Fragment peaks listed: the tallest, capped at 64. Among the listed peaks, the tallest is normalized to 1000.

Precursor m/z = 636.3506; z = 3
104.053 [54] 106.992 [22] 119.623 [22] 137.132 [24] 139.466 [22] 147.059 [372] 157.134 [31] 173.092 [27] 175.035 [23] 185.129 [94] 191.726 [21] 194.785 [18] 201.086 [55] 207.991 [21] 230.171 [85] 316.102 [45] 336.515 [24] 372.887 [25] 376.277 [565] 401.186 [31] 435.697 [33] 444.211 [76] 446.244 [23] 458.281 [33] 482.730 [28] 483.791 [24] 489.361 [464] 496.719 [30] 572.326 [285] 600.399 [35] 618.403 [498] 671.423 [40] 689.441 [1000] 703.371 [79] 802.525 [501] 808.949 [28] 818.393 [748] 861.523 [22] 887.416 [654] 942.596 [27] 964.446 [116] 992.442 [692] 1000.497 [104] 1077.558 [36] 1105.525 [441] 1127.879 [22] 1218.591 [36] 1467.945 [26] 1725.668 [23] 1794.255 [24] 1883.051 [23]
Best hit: (tmt)-DLNMDC(pam)IIAEIK(tmt)
Confidence: confident, 99%
Modified residues: a TMT 6/10/11-plex tag on the N-terminus, propionamide on C6 and a TMT 6/10/11-plex tag on K12; Monoisotopic mass: 1906.0310 Da; Error: -0.5 ppm; Explained intensity: 75%; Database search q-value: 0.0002
Annotated peaks:
  104.05 immonium M
  157.13 IA-CO internal
  173.09 AE-CO internal
  185.13 IA internal
  201.09 AE internal
  230.17 tag ion
  376.28 y1
  458.28 b2
  489.36 y2
  572.33 b3
  600.40 y3-H2O
  618.40 y3
  689.44 y4
  703.37 b4
  802.53 y5
  818.39 b5
  964.45 a6
  992.44 b6
  1105.53 b7

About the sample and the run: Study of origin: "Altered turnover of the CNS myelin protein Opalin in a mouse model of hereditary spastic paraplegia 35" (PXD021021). The sample material stems from Mus musculus. Digestion protease: trypsin. The instrument used was LTQ Orbitrap Velos. The software merged each recognised isotope cluster into one peak at charge 1.